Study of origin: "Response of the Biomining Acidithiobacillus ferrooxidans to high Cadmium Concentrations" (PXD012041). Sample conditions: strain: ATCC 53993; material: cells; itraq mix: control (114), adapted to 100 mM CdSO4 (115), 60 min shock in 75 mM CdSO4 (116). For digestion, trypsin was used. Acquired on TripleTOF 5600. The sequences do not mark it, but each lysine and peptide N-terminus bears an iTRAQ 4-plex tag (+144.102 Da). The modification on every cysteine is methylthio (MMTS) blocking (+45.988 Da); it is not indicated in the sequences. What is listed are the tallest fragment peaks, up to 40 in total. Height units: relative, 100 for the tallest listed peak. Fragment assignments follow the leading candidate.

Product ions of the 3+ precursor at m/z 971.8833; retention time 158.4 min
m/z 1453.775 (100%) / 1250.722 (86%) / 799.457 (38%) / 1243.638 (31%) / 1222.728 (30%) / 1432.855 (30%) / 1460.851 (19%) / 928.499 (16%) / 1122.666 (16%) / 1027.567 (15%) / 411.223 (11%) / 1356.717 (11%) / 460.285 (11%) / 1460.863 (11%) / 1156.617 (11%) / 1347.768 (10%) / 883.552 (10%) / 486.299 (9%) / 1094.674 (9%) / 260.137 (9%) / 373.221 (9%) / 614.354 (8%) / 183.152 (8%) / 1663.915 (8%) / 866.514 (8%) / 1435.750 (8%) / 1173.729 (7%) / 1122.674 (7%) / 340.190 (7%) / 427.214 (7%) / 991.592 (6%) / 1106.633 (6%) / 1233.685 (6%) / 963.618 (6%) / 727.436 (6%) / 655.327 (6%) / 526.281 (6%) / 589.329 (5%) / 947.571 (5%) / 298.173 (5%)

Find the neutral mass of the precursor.
Taking the proton mass 1.00728 off the m/z and then multiplying by 3 gives 2912.628 Da.

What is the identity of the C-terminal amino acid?
It is arginine (R).

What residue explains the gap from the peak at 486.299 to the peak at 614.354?
For a gap of 128.055, the match is glutamine (Q), with residue mass 128.059.

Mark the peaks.
b1	260.137
int PLS	298.173
b2	373.221
int PIEA	411.223
int PLSE	427.214
y4	460.285
b3	486.299
int PLSEV	526.281
y5	589.329
b4	614.354
int PLSEVE	655.327
b5	727.436
y7	799.457
b6-NH3	866.514
b6	883.552
y8	928.499
y9	1027.567
a9	1094.674
b19^2+	1106.633
b9	1122.674
y10	1156.617
a10	1222.728
b10-NH3	1233.685
y11	1243.638
b10	1250.722
b11	1347.768
y12	1356.717
a12	1432.855
y13-H2O	1435.750
y13	1453.775
b12	1460.863
y15	1663.915

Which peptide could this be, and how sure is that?
DLLQLRPAAQPIPLSEVEPIEAITR
Estimated probability: 99%

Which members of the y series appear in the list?
y4, y5, y7, y8, y9, y10, y11, y12, y13 and y15.